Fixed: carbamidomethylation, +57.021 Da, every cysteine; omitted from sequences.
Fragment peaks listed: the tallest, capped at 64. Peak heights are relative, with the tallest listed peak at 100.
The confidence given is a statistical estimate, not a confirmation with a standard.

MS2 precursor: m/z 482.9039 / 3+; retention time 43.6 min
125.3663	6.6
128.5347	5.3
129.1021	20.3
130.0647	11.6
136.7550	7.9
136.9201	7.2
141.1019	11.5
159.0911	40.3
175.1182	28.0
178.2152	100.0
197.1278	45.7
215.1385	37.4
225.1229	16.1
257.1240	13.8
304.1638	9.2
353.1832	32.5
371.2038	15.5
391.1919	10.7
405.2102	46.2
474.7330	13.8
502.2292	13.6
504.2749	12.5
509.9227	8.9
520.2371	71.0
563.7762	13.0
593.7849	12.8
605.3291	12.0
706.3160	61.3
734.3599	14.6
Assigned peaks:
y1: 175.1182
y2: 304.1638
y3: 405.2102
y4: 520.2371
y5: 706.3160
y6^2+: 474.7330
b5^2+: 371.2038
y4-H2O: 502.2292
y8-H2O^2+: 593.7849
b2-H2O: 225.1229
b3-H2O: 353.1832
a2: 215.1385
internal QQ: 257.1240
W immonium: 159.0911
Shortlist:
1. EIQQK(+114.04)WDTER (almost certain)
Modifications: a diglycine remnant of ubiquitin on K5
Formula: C61H95N19O22
Calculated mass: 1445.6899 Da
Precursor mass error: -0.0 ppm
Matched intensity: 59%
Bond coverage: 6 of 9
Taxon: Homo sapiens
Residues the ladder does not order: E1-Q4

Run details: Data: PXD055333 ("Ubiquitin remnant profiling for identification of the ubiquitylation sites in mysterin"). Source organism: Homo sapiens. Conditions of this sample: strain: HEK293T; material: cells; genotype: mysterin ATPase mutant (K2426A/K2775A) overexpression; extract: K-ε-GG ubiquitin remnant peptide enrichment. Proteins were subjected to digestion with trypsin. Acquired on Orbitrap Fusion Lumos with HCD.